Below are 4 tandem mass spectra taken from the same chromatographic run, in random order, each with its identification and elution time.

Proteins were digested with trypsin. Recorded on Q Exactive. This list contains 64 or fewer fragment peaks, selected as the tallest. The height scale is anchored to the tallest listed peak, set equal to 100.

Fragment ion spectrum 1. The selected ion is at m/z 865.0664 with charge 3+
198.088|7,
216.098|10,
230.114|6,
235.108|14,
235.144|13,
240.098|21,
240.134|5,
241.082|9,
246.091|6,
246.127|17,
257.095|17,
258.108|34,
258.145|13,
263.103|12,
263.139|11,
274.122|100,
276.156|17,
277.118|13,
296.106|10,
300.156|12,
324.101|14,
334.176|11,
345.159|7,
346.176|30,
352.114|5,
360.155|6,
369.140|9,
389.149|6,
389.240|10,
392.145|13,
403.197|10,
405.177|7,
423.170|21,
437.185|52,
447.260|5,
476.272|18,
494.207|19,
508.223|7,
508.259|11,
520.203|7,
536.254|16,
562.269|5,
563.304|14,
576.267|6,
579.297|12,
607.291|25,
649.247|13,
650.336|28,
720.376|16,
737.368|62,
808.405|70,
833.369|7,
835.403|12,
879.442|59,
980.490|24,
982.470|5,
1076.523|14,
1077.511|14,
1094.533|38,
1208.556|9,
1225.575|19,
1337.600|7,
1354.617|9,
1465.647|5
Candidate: LC[+57.0215]YVALDFEQEMNTAASSSSLEK
Probability correct: 99%
Other possibilities: none close
Annotation: b2 (274.122) | y8 (808.405) | y7 (737.368) | y9 (879.442) | b3 (437.185) | y11 (1094.533) | internal EQ (258.108) | y6 (650.336) | b5 (607.291) | y10 (980.490) | internal EQ-H2O (240.098) | internal C[+57.0215]YV (423.170) | internal C[+57.0215]YVA (494.207) | y12 (1225.575) | y4 (476.272) | y2 (276.156) | a2 (246.127) | b4 (536.254) | b6 (720.376) | internal DF-CO (235.108) | y5 (563.304) | y11-NH3 (1077.511) | internal C[+57.0215]Y (324.101) | y11-H2O (1076.523) | internal DFE (392.145) | internal YV-CO (235.144) | y2-H2O (258.145) | internal FE (277.118) | a5 (579.297) | internal ALD (300.156) | b7 (835.403) | internal DF (263.103) | internal YVA (334.176) | internal YV (263.139) | a4 (508.259) | internal C[+57.0215]Y-CO (296.106) | internal NT (216.098) | y3 (389.240) | y13 (1354.617) | y12-NH3 (1208.556) | internal FEQ (405.177) | internal NT-H2O (198.088) | internal DFEQ (520.203) | y13-NH3 (1337.600) | internal AAS (230.114) | internal MN (246.091) | internal QEM (389.149) | internal YVAL (447.260) | y14-NH3 (1465.647) | b8 (982.470)
Eluted at 92.1 min

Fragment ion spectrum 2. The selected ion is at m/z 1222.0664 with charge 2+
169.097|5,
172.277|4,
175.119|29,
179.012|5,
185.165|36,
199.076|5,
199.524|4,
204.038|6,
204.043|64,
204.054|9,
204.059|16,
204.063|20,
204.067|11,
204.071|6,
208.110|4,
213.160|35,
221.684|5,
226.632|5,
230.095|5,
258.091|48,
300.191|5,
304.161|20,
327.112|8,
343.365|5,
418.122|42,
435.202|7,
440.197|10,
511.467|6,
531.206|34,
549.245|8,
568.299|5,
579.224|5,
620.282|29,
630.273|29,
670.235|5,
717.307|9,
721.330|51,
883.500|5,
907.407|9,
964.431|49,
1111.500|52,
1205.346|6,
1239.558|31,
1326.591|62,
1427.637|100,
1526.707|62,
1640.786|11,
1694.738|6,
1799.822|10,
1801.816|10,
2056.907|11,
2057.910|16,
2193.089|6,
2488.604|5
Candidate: LVSSPC[+57.0215]C[+57.0215]IVTSQFGWTANMER
Probability correct: 99%
Other possibilities: none close
Annotation: y12 (1427.637) | y11 (1326.591) | y13 (1526.707) | y9 (1111.500) | y6 (721.330) | y8 (964.431) | internal PC[+57.0215] (258.091) | internal PC[+57.0215]C[+57.0215] (418.122) | a2 (185.165) | b2 (213.160) | internal PC[+57.0215]C[+57.0215]I (531.206) | y10 (1239.558) | internal PC[+57.0215]C[+57.0215]IV (630.273) | y1 (175.119) | y5 (620.282) | y2 (304.161) | y17 isotope (2057.910) | y17 (2056.907) | y15 (1799.822) | y7 (907.407) | y4 (549.245) | y3 (435.202) | b3 (300.191) | internal PC[+57.0215]-CO (230.095)
Eluted at 87.8 min

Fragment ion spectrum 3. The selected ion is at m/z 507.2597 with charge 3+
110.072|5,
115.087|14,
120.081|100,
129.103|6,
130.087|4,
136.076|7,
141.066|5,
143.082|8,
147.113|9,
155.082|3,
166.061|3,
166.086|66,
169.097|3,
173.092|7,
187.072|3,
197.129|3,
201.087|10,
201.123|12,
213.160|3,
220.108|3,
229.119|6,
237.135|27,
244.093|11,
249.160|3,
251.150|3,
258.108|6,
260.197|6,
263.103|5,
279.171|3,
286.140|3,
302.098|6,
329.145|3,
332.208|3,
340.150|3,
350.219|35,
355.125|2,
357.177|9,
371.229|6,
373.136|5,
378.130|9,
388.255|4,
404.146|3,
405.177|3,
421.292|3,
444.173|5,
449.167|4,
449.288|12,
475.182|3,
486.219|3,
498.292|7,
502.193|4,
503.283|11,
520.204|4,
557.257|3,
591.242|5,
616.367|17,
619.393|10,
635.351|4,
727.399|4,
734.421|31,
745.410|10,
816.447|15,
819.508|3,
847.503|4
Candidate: AAFDDAIAELDQLK
Probability correct: 99%
Other possibilities: none close
Annotation: imm(F) (120.081) | y5 (616.367) | y7 (816.447) | a2 (115.087) | y4 (503.283) | y6 (745.410) | internal LDQ (357.177) | y1 (147.113) | internal FDD (378.130) | b2 (143.082) | y1-H2O (129.103) | internal DDA (302.098) | y2 (260.197) | y3-NH3 (371.229) | b6 (591.242) | y3 (388.255) | internal AFDD (449.167) | y1-NH3 (130.087) | b5-H2O (502.193) | y6-H2O (727.399) | b5 (520.204) | internal ELDQ (486.219) | b4 (405.177)
Eluted at 91.7 min

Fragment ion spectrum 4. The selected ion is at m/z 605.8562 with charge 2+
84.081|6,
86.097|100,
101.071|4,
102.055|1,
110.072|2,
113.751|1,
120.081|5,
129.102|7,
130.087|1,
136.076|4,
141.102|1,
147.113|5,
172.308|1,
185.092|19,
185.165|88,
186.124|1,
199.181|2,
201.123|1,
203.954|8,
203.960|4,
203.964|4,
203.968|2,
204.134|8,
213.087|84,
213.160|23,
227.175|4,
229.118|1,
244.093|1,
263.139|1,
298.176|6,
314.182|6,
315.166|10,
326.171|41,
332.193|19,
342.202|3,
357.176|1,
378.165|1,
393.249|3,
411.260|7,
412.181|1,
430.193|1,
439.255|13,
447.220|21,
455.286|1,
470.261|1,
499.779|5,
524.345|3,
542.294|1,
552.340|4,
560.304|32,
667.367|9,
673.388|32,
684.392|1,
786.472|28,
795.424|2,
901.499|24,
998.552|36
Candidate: IVPDILLDQGK
Probability correct: 99%
Other possibilities: none close
Annotation: imm(L/I) (86.097) | a2 (185.165) | internal PD (213.087) | internal PDI (326.171) | y9 (998.552) | y5 (560.304) | y6 (673.388) | y7 (786.472) | y8 (901.499) | b2 (213.160) | y4 (447.220) | internal PD-CO (185.092) | y3 (332.193) | internal PDIL (439.255) | y3-NH3 (315.166) | internal PDILLD (667.367) | y2 (204.134) | y1-H2O (129.102) | y3-H2O (314.182) | imm(K-NH3) (84.081) | y9++ (499.779) | y1 (147.113) | internal IL (227.175) | imm(Q) (101.071) | internal PDILL (552.340) | internal DIL (342.202) | internal IL-CO (199.181) | internal DI (229.118) | internal DILL (455.286) | y1-NH3 (130.087) | internal LDQ (357.176) | internal DI-CO (201.123) | y4-NH3 (430.193) | y2-H2O (186.124) | internal DQ (244.093) | internal LLDQ (470.261) | y5-H2O (542.294)
Eluted at 71.8 min